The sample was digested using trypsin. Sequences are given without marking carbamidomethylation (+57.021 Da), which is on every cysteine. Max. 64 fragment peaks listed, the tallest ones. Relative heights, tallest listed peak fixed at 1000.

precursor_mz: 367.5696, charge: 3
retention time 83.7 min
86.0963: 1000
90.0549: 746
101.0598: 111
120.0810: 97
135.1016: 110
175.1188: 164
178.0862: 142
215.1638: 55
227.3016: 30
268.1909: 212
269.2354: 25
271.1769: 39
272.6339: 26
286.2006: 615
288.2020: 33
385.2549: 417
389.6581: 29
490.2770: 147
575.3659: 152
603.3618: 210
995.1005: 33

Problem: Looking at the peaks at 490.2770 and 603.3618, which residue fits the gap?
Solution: A residue mass of 113.0841, that of leucine or isoleucine (L/I), matches the observed gap of 113.0848.

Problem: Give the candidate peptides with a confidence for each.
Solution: {"RVFSLLPLR": 0.99}

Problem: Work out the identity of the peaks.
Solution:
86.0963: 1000 Imm-L/I
90.0549: 746 n/a
101.0598: 111 n/a
120.0810: 97 b2-NH3 2+
135.1016: 110 n/a
175.1188: 164 y1
178.0862: 142 n/a
215.1638: 55 n/a
227.3016: 30 n/a
268.1909: 212 n/a
269.2354: 25 n/a
271.1769: 39 y2-NH3
272.6339: 26 n/a
286.2006: 615 n/a
288.2020: 33 y2
385.2549: 417 y3
389.6581: 29 n/a
490.2770: 147 b4
575.3659: 152 a5
603.3618: 210 b5
995.1005: 33 n/a

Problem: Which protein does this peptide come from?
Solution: Oxidoreductase (AM496_06840, A0ABD4B4F4, Helicobacter pylori), residues 122 to 130; number of other genes with the same peptide: 35.

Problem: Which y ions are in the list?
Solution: y1, y2 and y3.